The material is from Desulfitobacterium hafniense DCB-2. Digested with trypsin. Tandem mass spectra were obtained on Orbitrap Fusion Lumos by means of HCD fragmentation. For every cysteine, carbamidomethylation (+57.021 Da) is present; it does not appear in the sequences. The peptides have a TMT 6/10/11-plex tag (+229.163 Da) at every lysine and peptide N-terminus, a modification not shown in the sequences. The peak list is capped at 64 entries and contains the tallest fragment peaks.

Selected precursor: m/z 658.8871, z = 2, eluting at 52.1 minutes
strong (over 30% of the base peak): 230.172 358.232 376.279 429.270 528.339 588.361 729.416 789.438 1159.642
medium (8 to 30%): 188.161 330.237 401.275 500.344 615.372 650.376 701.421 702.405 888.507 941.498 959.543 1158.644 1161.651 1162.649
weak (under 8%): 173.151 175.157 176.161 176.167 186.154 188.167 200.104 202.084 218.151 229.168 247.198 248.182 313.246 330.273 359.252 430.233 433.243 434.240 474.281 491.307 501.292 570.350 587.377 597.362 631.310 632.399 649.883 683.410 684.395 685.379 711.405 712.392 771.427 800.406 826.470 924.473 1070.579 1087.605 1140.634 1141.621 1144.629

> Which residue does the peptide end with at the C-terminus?
K, lysine.

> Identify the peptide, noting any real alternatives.
QAVSNPDK
Reliability: 0.99

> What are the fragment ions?
202.08 -> internal SN | 230.17 -> tag ion | 330.24 -> a1 | 358.23 -> b1 | 359.25 -> y1-NH3 | 376.28 -> y1 | 401.28 -> a2 | 429.27 -> b2 | 474.28 -> y2-NH3 | 491.31 -> y2 | 500.34 -> a3 | 528.34 -> b3 | 570.35 -> y3-H2O | 587.38 -> a4 | 588.36 -> y3 | 597.36 -> b4-H2O | 615.37 -> b4 | 649.88 -> precursor-H2O^2+ | 650.38 -> precursor-NH3^2+ | 684.40 -> y4-H2O | 685.38 -> y4-NH3 | 701.42 -> a5 | 702.41 -> y4 | 711.41 -> b5-H2O | 712.39 -> b5-NH3 | 729.42 -> b5 | 771.43 -> y5-H2O | 789.44 -> y5 | 826.47 -> b6 | 888.51 -> y6 | 924.47 -> b7-NH3 | 941.50 -> b7 | 959.54 -> y7

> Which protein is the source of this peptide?
Chaperone protein DnaK (dnaK, B8FUN4), residues 57 to 64.

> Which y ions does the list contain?
y1, y2, y3, y4, y5, y6 and y7.

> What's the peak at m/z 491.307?
Ion y2 is the peak at m/z 491.307: the last 2 residues (DK), charge 1+.